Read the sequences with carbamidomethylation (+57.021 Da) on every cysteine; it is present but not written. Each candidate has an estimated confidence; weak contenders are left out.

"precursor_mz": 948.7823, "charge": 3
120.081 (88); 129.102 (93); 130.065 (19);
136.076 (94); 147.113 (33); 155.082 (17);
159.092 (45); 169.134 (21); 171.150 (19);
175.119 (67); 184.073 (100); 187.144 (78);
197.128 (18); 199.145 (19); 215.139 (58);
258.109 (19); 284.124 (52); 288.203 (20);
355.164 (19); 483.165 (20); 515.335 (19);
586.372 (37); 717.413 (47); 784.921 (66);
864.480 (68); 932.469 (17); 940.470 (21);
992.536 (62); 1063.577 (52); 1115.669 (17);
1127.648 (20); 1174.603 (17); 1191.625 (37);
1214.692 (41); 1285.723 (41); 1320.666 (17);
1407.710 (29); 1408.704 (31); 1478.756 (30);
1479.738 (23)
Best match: TLEDQWSIM(+15.99)M(+15.99)VASEQAQFMANLIR (0.98)
PTMs: oxidation on M9 and oxidation on M10 | Molecular formula: C122H194N32O40S3 | Monoisotopic mass: 2843.3292 Da | Precursor error: -1.5 ppm | Share of listed intensity explained: 53% | Bond coverage: 13 of 23 | Protein: Catechol-O-methyltransferase domain containing 1 (comtd1, A0A8C4GUG2)
Assignments: 120.08 is F immonium, 159.09 is W immonium, 175.12 is y1, 187.14 is a2, 197.13 is b2-H2O, 215.14 is b2, 258.11 is EQ internal, 288.20 is y2, 515.34 is y4, 586.37 is y5, 717.41 is y6, 864.48 is y7, 992.54 is y8, 1063.58 is y9, 1174.60 is y10-NH3, 1191.63 is y10, 1320.67 is y11, 1407.71 is y12, 1408.70 is y12 isotope, 1478.76 is y13

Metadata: Sampled organism(s): Dicentrarchus labrax. Digest: trypsin. Acquisition was done on Orbitrap Exploris 480.